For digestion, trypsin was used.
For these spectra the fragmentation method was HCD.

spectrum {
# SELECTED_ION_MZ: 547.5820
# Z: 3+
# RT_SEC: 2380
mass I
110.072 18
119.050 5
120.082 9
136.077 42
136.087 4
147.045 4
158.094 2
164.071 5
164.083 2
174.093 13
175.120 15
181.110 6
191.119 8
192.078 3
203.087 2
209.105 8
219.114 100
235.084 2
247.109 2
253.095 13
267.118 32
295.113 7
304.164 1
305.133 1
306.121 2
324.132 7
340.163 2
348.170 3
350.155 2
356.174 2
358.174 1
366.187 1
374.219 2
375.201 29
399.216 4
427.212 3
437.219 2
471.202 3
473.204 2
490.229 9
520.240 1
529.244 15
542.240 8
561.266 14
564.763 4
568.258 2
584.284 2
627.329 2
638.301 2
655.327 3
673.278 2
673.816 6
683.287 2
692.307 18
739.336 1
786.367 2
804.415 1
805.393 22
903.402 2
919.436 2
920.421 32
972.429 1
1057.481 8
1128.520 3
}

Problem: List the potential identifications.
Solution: YMAFAHDLMADAQ(+0.98)R (99%)

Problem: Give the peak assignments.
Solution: 175.120: y1, 304.164: y2, 375.201: y3, 490.229: y4, 561.266: y5, 692.307: y6, 805.393: y7, 920.421: y8, 1057.481: y9, 529.244: y9^2+, 1128.520: y10, 564.763: y10^2+, 638.301: y11^2+, 673.816: y12^2+, 739.336: y13^2+, 295.113: b2, 158.094: y1-NH3, 358.174: y3-NH3, 473.204: y4-NH3, 903.402: y8-NH3, 520.240: y9-H2O^2+, 267.118: a2, 181.110: AH-CO internal, 191.119: AF-CO internal, 203.087: MA internal, 209.105: AH internal, 219.114: AF internal, 253.095: HD internal, 324.132: AHD internal, 350.155: MAF internal, 356.174: FAH internal, 427.212: AFAH internal, 437.219: AHDL internal, 471.202: FAHD internal, 110.072: imm. H, 120.082: imm. F, 136.077: imm. Y